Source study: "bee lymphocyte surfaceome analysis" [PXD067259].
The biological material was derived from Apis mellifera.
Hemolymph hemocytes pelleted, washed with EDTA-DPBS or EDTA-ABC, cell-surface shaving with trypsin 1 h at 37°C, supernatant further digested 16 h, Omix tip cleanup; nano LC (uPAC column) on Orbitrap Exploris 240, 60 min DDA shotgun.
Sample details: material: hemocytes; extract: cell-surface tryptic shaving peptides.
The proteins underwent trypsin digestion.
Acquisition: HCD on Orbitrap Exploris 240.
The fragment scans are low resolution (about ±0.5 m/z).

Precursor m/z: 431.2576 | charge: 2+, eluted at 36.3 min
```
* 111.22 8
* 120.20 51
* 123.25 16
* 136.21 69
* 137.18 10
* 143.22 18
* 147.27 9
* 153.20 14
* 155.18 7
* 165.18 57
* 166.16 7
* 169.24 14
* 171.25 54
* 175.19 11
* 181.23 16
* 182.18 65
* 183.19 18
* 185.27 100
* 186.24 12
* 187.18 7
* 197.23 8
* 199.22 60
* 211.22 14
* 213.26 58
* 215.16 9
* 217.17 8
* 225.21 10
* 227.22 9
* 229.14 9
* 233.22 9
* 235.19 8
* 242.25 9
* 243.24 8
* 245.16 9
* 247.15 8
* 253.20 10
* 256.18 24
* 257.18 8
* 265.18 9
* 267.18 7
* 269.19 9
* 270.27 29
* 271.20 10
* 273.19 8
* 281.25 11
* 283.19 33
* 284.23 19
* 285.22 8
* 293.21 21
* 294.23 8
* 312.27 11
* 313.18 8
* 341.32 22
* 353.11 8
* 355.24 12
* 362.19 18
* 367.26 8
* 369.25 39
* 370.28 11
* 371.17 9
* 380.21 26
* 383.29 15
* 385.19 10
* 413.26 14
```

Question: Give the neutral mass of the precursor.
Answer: M = (m/z − 1.00728) × 2 = 860.501 Da.

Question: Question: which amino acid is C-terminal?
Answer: Y (tyrosine).

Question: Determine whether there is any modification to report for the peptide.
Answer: None.

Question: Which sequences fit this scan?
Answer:
  IVVGIPTY | 0.99

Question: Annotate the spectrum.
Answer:
136.21,imm Y
182.18,y1
185.27,a2
213.26,b2
265.18,y2-H2O
283.19,y2
312.27,b3
369.25,b4
370.28,b4 isotope
380.21,y3

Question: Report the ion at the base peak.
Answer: What appears at m/z 185.27 is a2, namely the first 2 residues (IV), charge 1+, minus CO.

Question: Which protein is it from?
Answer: Chitinase-like protein EN03 isoform X1 (LOC413324, A0A7M7IRR6), residues 303 to 310.